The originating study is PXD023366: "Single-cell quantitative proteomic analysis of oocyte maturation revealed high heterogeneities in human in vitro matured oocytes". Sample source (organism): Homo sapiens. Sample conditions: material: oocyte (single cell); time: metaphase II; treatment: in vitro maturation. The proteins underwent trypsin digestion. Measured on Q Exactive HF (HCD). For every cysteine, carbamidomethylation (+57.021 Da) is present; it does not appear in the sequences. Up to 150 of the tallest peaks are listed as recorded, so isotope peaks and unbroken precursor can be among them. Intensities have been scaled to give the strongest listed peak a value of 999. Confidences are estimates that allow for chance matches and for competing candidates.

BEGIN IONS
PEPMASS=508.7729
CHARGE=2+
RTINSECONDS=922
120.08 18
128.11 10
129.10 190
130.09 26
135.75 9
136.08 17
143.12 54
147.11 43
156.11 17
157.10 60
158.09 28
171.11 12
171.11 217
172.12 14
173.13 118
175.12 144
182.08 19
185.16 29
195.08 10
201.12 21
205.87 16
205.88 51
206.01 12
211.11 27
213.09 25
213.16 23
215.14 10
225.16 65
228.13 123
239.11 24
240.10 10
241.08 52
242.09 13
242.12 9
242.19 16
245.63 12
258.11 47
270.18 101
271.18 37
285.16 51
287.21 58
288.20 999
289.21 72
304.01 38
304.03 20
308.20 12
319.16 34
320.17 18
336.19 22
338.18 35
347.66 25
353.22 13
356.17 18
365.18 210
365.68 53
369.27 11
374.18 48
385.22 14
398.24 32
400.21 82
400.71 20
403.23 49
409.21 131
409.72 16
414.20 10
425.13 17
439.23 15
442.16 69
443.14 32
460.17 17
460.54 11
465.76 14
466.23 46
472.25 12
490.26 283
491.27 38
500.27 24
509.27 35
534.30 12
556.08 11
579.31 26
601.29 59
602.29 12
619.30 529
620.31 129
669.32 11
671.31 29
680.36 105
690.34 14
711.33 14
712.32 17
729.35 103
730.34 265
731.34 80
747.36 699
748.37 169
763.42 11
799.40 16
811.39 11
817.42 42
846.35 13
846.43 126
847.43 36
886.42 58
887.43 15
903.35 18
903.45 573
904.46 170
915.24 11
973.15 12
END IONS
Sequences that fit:
  LGVQESDLR (99%)
Molecular formula: C42H73N13O16; Calculated monoisotopic mass: 1015.5298 Da; Precursor error: +1.4 ppm; Explained intensity: 75%; Observed mass: 1015.531 Da
Assignments:
129.10 → int GV-CO
143.12 → a2
157.10 → int GV
158.09 → y1-NH3
171.11 → b2
172.12 → b2 isotope
175.12 → y1
228.13 → int VQ
240.10 → int QE-H2O
242.19 → a3
245.63 → y4++
258.11 → int QE
270.18 → b3
271.18 → y2-NH3
285.16 → int GVQ
288.20 → y2
289.21 → y2 isotope
365.18 → y6-H2O++
365.68 → y6-H2O++ isotope
374.18 → y6++
385.22 → y3-H2O
398.24 → b4
403.23 → y3
414.20 → int GVQE
460.17 → int QESD
472.25 → y4-H2O
490.26 → y4
491.27 → y4 isotope
601.29 → y5-H2O
619.30 → y5
620.31 → y5 isotope
711.33 → b7-H2O
730.34 → y6-NH3
731.34 → y6-NH3 isotope
747.36 → y6
748.37 → y6 isotope
846.43 → y7
847.43 → y7 isotope
886.42 → y8-NH3
887.43 → y8-NH3 isotope
903.45 → y8
904.46 → y8 isotope